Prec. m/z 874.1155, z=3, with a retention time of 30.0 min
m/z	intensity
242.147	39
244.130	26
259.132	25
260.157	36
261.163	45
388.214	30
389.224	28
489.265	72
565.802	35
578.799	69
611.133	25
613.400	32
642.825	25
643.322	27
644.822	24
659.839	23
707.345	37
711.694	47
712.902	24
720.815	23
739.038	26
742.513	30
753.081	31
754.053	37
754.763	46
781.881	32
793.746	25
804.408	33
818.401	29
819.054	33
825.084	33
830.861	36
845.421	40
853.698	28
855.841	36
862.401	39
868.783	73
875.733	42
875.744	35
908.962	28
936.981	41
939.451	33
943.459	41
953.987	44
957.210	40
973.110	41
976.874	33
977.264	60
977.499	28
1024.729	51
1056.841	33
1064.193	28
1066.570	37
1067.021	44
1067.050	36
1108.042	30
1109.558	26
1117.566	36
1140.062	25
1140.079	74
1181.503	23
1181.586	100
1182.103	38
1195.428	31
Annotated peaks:
y4+	489.27
b11++	578.80
y2-H2O+	242.15
b13++	707.35
y2+	260.16
y7+	804.41
y3+	388.21
b20-H2O++	1108.04
b16++	908.96
b12++	643.32
y11-NH3++	659.84
Candidates:
#1 TQLSNNAKEAVEQFQKTDVTQQL, fairly confident, 90%
Modifications: none
Formula: C111H182N32O41
Error: +4.1 ppm
Explained intensity: 18%
Bonds covered: 7 of 22
Organism: Mus musculus
Observed mass: 2619.325 Da

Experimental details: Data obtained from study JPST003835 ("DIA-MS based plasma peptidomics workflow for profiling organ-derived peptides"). The biological source of the sample is Mus musculus. Recorded for this sample: material: kidney; extract: endogenous peptide extract. The peptides were not produced by a protease digestion step. Instrument for these spectra: timsTOF HT.